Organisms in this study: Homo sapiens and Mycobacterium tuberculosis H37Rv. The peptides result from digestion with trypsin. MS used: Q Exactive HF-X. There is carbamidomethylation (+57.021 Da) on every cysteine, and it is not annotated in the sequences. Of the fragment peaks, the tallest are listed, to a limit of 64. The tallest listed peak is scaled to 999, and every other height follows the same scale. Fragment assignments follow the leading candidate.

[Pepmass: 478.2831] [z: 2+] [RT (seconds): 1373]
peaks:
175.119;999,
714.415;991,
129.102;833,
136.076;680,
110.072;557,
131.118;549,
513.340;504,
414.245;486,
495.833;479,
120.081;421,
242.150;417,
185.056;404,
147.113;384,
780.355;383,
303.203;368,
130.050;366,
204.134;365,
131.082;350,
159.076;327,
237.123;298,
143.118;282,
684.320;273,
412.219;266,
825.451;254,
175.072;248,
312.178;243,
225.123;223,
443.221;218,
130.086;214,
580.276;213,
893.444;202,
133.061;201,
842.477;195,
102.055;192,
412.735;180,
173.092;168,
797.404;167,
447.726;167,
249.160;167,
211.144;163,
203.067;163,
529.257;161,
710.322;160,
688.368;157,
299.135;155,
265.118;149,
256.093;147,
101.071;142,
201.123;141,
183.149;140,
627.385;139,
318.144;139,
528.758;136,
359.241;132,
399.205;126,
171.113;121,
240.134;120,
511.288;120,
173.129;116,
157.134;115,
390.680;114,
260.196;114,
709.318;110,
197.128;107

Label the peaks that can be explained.
147.113 [y_1+ +K]; 204.134 [y_2+ +G]; 303.203 [y_3+ +V]; 513.340 [y_5+ +PL]; 627.385 [y_6+ +N]; 714.415 [y_7+ +S]; 842.477 [y_8+ +Q]; 242.150 [b_2+ +LQ]; 443.221 [b_4+ +SN]; 129.102 [y_1-H2O+]; 130.086 [y_1-NH3+]; 825.451 [y_8-NH3+]; 412.735 [y_8-H2O++]; 225.123 [b_2-NH3+]; 299.135 [int SNP]; 412.219 [int SNPL]; 101.071 [imm. Q]

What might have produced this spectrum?
LQSNPLVGK
Match confidence: 99%
Likely also present: DSATYLAEHMHR, charge 3, m/z 477.56; its peaks: 175.119 [y_1+]; 203.067 [b_2+]; 312.178 [y_2+]; 580.276 [y_4+]; 709.318 [y_5+]; 780.355 [y_6+]; 893.444 [y_7+]